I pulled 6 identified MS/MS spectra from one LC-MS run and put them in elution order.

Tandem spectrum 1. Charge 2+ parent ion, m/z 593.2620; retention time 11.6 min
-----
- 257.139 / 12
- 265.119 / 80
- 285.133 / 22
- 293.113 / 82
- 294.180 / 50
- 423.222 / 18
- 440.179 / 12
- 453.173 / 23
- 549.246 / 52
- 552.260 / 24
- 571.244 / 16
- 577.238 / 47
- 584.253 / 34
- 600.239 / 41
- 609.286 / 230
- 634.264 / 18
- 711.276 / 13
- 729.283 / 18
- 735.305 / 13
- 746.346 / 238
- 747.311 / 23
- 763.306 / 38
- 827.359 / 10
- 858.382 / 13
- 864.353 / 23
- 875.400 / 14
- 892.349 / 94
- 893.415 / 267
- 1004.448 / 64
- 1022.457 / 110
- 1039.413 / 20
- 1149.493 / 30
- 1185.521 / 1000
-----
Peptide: YEFHGEEFK (prob. 0.99)
PTMs: none
Calculated monoisotopic mass: 1184.5138 Da
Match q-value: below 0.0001
Interpreted peaks: [(1185.521, "prec"), (893.415, "y(7)"), (746.346, "y(6)"), (609.286, "y(5)"), (1022.457, "y(8)"), (892.349, "b(7)"), (293.113, "b(2)"), (265.119, "a(2)"), (1004.448, "y(8)-H2O"), (549.246, "a(4)"), (294.180, "y(2)"), (577.238, "b(4)"), (763.306, "b(6)"), (584.253, "prec-H2O++"), (552.260, "y(4)"), (453.173, "internal HGEE"), (864.353, "a(7)"), (285.133, "internal FH"), (1039.413, "b(8)"), (423.222, "y(3)"), (634.264, "b(5)"), (875.400, "y(7)-H2O"), (735.305, "a(6)"), (257.139, "internal FH-CO"), (440.179, "b(3)")]

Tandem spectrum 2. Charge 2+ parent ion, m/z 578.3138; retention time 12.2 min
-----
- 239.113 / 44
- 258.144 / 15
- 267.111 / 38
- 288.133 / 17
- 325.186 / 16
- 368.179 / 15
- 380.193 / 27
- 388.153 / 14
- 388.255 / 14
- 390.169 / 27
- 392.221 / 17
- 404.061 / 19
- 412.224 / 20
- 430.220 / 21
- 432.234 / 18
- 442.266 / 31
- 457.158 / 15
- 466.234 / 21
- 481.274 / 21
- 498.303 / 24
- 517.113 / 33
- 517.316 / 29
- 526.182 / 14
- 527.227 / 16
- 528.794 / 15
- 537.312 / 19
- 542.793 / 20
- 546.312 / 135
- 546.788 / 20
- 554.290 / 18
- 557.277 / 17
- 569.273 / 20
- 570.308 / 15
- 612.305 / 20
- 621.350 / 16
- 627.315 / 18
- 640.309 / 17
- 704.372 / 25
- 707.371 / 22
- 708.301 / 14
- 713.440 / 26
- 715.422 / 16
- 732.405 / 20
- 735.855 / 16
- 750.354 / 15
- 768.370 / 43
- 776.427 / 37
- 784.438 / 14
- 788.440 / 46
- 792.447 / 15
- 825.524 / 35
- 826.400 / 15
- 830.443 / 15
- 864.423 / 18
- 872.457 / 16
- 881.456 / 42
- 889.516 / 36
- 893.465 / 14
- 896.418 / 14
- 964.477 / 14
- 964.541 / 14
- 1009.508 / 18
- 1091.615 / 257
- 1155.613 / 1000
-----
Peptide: HELM[Oxidation]IQLQK (prob. 0.90)
PTMs: oxidation on M4
Calculated monoisotopic mass: 1154.6118 Da
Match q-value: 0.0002
Interpreted peaks: [(1155.613, "prec"), (546.312, "prec-CH4SO++"), (239.113, "a(2)"), (768.370, "b(6)"), (881.456, "b(7)"), (267.111, "b(2)"), (776.427, "y(6)"), (889.516, "y(7)"), (380.193, "b(3)"), (704.372, "b(6)-CH4SO"), (498.303, "y(4)-H2O"), (864.423, "b(7)-NH3"), (1009.508, "b(8)"), (640.309, "b(5)"), (527.227, "b(4)"), (258.144, "y(2)-NH3"), (750.354, "b(6)-H2O"), (388.255, "y(3)")]

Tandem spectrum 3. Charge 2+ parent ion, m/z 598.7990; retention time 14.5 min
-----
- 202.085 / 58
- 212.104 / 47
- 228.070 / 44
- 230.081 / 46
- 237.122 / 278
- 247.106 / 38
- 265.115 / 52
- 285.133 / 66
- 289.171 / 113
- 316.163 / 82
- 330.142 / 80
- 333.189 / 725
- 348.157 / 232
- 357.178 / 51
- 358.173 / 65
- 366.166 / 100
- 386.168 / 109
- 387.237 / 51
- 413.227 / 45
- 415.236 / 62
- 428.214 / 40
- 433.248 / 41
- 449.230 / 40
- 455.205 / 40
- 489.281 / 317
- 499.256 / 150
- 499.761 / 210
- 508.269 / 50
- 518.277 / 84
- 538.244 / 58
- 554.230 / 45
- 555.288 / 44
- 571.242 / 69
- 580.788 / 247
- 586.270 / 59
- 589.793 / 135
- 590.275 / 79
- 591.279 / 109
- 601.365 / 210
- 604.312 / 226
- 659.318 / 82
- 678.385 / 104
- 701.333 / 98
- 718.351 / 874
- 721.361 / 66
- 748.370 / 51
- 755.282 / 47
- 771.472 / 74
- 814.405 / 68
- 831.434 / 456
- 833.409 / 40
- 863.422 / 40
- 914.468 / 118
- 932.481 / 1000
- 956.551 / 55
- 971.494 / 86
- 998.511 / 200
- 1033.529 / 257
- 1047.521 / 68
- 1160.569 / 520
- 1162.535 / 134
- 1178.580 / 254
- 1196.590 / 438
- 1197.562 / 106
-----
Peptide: YTTINDGVWK (prob. 0.99)
PTMs: none
Calculated monoisotopic mass: 1195.5873 Da
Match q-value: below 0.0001
Interpreted peaks: [(932.481, "y(8)"), (718.351, "y(6)"), (333.189, "y(2)"), (831.434, "y(7)"), (1196.590, "prec"), (489.281, "y(4)"), (237.122, "a(2)"), (1033.529, "y(9)"), (348.157, "b(3)-H2O"), (604.312, "y(5)"), (589.793, "prec-H2O++"), (914.468, "y(8)-H2O"), (386.168, "internal NDGV"), (366.166, "b(3)"), (316.163, "y(2)-NH3"), (814.405, "y(7)-NH3"), (415.236, "y(3)-NH3"), (265.115, "b(2)"), (247.106, "b(2)-H2O")]

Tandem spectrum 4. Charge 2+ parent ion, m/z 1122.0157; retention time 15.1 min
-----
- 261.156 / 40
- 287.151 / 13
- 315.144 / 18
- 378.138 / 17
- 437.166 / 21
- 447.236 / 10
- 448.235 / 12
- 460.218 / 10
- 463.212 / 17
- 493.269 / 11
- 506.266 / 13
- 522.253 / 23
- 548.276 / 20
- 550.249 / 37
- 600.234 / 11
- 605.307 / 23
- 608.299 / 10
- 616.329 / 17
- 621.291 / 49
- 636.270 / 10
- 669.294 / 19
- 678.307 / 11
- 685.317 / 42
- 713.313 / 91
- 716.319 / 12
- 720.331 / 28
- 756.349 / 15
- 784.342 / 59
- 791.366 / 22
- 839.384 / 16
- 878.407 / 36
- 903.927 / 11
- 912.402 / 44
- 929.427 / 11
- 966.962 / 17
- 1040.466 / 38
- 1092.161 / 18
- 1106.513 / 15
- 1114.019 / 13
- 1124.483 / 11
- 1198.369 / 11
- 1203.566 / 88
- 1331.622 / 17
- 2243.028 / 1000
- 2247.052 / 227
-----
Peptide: YASDLYAQQPVESADGTWNK (prob. 0.99)
PTMs: none
Calculated monoisotopic mass: 2242.0178 Da
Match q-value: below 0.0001
Interpreted peaks: [(2243.028, "prec"), (713.313, "b(6)"), (1203.566, "y(11)"), (784.342, "b(7)"), (912.402, "b(8)"), (685.317, "a(6)"), (261.156, "y(2)"), (1040.466, "b(9)"), (550.249, "b(5)"), (878.407, "y(8)"), (720.331, "y(6)"), (522.253, "a(5)"), (605.307, "y(5)"), (791.366, "y(7)"), (437.166, "b(4)"), (548.276, "y(4)"), (1331.622, "y(12)"), (1106.513, "y(10)"), (903.927, "y(16)++"), (447.236, "y(3)")]

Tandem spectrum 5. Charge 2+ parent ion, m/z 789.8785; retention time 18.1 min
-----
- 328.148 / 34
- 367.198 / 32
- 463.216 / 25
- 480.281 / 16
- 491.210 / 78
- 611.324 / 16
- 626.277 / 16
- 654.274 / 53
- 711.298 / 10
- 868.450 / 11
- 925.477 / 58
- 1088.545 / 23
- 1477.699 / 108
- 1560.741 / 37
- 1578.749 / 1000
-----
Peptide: TPEYYGSGLMLYGK (prob. 0.99)
PTMs: none
Calculated monoisotopic mass: 1577.7436 Da
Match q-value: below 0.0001
Interpreted peaks: [(1578.749, "prec"), (1477.699, "y(13)"), (491.210, "b(4)"), (925.477, "y(9)"), (654.274, "b(5)"), (328.148, "b(3)"), (367.198, "y(3)"), (463.216, "a(4)"), (1088.545, "y(10)"), (611.324, "y(5)"), (626.277, "a(5)"), (480.281, "y(4)"), (868.450, "y(8)"), (711.298, "b(6)")]

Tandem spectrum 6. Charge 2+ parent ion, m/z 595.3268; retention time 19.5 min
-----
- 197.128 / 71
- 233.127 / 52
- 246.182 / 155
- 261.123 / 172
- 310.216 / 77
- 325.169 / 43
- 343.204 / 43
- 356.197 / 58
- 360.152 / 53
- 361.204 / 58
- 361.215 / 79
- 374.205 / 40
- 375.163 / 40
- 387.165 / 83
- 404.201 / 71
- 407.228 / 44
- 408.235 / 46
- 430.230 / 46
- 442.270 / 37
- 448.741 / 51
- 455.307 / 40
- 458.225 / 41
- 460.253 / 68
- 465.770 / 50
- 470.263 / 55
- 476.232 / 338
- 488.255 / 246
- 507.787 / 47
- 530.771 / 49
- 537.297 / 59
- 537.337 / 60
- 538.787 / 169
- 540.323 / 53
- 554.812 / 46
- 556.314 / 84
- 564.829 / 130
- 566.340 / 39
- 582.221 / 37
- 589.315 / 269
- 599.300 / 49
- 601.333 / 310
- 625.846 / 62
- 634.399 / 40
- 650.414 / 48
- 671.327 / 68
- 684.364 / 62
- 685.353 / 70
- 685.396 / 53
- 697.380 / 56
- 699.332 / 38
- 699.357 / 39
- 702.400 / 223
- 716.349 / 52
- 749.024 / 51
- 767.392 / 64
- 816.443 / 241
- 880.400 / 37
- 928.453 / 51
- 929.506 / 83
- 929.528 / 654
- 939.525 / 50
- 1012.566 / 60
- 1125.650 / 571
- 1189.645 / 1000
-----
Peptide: IM[Oxidation]LNLIDDVK (prob. 0.99)
PTMs: oxidation on M2
Calculated monoisotopic mass: 1188.6424 Da
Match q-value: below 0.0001
Interpreted peaks: [(1189.645, "prec"), (929.528, "y(8)"), (476.232, "y(4)"), (601.333, "b(5)"), (589.315, "y(5)"), (488.255, "b(4)"), (816.443, "y(7)"), (702.400, "y(6)"), (261.123, "b(2)"), (538.787, "y(9)++"), (246.182, "y(2)"), (197.128, "b(2)-CH4SO"), (460.253, "a(4)"), (537.337, "b(5)-CH4SO"), (1012.566, "y(9)-CH4SO"), (356.197, "b(3)-H2O"), (361.204, "y(3)"), (697.380, "b(6)-NH3"), (233.127, "a(2)"), (343.204, "y(3)-H2O"), (458.225, "y(4)-H2O"), (374.205, "b(3)")]

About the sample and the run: The sample was prepared from Saccharomyces cerevisiae. Sample conditions: strain: BY4741; material: isolated vacuoles; genotype: wild type; time: stationary phase. Digestion enzyme: trypsin.